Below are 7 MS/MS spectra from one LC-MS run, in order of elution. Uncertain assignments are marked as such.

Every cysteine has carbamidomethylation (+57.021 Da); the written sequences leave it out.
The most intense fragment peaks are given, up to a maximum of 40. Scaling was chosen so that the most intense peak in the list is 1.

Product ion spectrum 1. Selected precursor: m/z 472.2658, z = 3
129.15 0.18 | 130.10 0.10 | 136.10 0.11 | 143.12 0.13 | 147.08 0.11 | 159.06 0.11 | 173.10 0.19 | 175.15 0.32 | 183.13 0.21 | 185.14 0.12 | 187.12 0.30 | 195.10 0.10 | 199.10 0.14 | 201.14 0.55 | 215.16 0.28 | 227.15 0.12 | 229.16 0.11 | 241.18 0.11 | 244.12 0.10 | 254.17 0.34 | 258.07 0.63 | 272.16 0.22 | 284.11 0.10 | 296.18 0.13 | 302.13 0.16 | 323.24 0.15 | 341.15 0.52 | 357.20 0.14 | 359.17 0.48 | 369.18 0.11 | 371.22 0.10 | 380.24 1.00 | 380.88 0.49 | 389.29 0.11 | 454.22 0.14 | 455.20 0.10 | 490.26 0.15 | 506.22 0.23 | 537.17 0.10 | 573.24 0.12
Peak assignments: no ion series assigned
Best match: not identified
Observed mass: 1413.776 Da

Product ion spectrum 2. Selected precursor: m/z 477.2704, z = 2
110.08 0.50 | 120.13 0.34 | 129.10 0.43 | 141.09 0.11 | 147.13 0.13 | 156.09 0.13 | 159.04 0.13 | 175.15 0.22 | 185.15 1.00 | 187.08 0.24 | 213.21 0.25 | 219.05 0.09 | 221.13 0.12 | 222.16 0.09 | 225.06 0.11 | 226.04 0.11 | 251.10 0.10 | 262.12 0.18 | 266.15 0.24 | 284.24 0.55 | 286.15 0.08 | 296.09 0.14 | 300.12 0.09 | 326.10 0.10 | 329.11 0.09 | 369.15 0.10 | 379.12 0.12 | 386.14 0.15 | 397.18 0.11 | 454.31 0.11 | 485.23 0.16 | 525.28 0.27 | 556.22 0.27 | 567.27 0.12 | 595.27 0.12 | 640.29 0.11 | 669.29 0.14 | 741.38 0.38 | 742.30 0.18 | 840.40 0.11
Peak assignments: no ion series assigned
Best match: none found
Observed mass: 952.526 Da

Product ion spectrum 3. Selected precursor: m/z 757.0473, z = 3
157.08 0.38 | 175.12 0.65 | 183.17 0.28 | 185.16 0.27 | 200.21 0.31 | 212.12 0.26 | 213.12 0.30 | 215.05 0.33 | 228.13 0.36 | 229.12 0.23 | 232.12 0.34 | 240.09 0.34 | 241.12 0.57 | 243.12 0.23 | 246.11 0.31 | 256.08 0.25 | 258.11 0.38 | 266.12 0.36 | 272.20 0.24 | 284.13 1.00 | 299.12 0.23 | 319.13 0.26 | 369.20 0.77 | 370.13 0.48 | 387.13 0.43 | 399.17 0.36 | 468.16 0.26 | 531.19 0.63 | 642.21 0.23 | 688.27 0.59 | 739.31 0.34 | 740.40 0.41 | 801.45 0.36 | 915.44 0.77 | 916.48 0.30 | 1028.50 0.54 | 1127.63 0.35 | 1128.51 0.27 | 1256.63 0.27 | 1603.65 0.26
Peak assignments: no ion series assigned
Best match: unassigned
Observed mass: 2268.120 Da

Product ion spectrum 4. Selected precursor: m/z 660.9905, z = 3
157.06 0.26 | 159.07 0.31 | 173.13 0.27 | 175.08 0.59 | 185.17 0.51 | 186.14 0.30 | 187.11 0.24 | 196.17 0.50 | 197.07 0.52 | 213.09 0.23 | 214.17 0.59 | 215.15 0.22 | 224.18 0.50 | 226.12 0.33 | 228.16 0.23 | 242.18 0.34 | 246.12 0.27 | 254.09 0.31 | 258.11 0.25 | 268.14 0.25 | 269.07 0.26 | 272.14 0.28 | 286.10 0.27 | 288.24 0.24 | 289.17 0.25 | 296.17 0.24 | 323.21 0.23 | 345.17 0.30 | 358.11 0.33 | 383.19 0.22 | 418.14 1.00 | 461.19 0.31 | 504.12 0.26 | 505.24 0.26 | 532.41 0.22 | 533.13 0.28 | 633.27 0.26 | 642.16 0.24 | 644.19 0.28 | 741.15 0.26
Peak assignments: no ion series assigned
Best match: unassigned
Observed mass: 1979.950 Da

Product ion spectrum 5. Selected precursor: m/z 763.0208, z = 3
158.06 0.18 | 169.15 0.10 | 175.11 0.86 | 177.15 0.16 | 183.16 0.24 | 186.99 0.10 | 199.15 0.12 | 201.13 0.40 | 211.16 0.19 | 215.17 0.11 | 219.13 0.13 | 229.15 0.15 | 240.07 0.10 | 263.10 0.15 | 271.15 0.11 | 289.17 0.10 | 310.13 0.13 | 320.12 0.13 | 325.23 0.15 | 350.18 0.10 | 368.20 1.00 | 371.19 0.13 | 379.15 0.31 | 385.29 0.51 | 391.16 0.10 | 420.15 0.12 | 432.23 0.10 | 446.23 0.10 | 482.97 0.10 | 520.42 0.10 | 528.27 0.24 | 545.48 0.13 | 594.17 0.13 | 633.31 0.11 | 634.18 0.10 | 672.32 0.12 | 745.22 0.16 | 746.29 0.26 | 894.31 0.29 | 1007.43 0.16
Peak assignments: 158.06 b3^2 or y1-NH3, 175.11 y1, 186.99 b2, 446.23 y3-NH3, 594.17 y4, 894.31 y7, 1007.43 y8
Best match: DAKGDFVGFDIDLGNEMCKR (confidence 90%)
Chemical formula: C97H151N27O33S2 | Observed mass: 2286.041 Da

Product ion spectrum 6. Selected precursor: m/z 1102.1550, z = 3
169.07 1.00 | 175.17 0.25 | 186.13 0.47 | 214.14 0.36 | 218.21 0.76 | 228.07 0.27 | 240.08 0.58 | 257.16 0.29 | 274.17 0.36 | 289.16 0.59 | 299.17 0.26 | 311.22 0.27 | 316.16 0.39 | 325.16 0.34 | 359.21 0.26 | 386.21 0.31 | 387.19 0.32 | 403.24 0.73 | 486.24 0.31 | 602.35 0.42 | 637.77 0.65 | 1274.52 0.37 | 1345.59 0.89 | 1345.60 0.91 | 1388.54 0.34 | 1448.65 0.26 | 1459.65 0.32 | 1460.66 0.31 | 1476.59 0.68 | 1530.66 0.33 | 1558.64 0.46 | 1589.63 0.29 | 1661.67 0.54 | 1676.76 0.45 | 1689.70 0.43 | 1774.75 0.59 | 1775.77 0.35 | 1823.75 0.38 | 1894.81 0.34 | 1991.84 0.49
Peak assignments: no ion series assigned
Best match: no confident match
Observed mass: 3303.443 Da

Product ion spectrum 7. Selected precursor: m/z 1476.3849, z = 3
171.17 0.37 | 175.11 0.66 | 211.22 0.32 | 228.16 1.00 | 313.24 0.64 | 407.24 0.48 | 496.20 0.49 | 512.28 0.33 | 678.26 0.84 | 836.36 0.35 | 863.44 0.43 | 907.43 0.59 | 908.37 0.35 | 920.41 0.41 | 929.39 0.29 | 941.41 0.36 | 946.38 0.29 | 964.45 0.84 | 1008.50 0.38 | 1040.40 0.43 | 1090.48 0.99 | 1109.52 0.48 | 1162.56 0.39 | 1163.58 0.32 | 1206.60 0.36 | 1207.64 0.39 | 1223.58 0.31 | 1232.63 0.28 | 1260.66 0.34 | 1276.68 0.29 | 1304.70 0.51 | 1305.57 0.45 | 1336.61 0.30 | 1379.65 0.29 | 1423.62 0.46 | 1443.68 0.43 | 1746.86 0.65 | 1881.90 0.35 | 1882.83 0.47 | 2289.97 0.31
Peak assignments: 175.11 y1, 228.16 b2, 1008.50 y24^3, 1109.52 b21^2, 1223.58 y31^3, 1276.68 a13, 1304.70 b13, 1305.57 b13 M+1
Best match: RAVVVFSGGQDSTTCLVQALQQYDEVHCVTFDYGQRHR (confidence 30%)
Observed mass: 4426.133 Da

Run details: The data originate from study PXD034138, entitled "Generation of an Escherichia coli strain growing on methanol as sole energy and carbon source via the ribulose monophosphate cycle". Taxon: Escherichia coli. The study compares the proteome of an ancestral methanol-dependent Escherichia coli strain (BW25113 ΔfrmA ΔtpiA expressing mdh, hps and phi) grown on methanol plus pyruvate with that of an evolved synthetic methylotroph grown on methanol alone. Five biological replicate cultures per strain were harvested at mid-exponential phase and analysed by label-free proteomics. Conditions of this sample: material: cells. Digestion: trypsin. The measurements were made on Orbitrap Fusion Lumos. Fragment m/z values are accurate only to about 0.5.